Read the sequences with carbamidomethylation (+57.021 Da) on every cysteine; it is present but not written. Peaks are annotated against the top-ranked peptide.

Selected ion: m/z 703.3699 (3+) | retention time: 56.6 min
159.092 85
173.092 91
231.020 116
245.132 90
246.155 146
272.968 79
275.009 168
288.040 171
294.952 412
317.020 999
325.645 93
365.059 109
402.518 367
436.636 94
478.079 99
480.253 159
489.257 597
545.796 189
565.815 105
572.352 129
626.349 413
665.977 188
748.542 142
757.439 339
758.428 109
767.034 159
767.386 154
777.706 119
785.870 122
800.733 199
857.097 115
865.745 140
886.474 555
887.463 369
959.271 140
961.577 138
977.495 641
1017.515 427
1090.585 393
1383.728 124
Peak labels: y2 +AR (246.155) | b9 (977.495) | b9++ (489.257)
Matches:
#1 HLCDIGLAPNMEKVQRAR - 40%

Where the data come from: The material is from Homo sapiens. Note that fragmentation was by HCD.